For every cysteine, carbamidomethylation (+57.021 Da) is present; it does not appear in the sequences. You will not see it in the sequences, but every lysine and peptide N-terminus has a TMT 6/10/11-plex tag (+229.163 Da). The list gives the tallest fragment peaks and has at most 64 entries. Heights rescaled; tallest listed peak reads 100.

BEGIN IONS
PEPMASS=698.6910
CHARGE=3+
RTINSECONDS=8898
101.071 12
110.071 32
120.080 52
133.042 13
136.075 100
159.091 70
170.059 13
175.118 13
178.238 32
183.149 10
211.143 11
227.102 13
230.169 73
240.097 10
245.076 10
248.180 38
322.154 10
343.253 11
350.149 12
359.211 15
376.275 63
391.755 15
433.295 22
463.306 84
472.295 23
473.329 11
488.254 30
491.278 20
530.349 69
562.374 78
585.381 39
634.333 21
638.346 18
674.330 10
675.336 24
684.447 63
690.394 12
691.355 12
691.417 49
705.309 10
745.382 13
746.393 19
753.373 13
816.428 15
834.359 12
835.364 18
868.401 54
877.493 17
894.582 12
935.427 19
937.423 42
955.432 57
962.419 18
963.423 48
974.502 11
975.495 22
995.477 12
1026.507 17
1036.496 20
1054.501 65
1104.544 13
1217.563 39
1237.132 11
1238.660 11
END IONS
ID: NFFDDSVYWEVSK, probability 99%
Modified residues: only the fixed ones
Chemical formula: C93[13C]8H142N18[15N]2O28
Error: +0.0 ppm
Matched intensity: 53%
Bond coverage: 11 of 12
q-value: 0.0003
Protein: Ammonium transporter Rh type A (RHAG, A0ABI7YJT5)
Protein positions: 396-408
Fragment assignments:
- 136.075: imm Y
- 463.306: y2+
- 562.374: y3+
- 230.169: cleaved tag
- 159.091: imm W
- 1054.501: b7+
- 376.275: y1+
- 955.432: b6+
- 868.401: b5+
- 120.080: imm F
- 691.417: y4+
- 937.423: b6-H2O+
- 1217.563: b8+
- 1036.496: b7-H2O+
- 491.278: b2+
- 638.346: b3+
- 1026.507: a7+
- 877.493: y5+
- 753.373: b4+
- 350.149: internal YW
- 322.154: internal YW-CO

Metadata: The specimen is from Felis catus. Sample conditions: material: kidney cortex. The enzyme used for digestion was trypsin. Acquired on Orbitrap Fusion Lumos.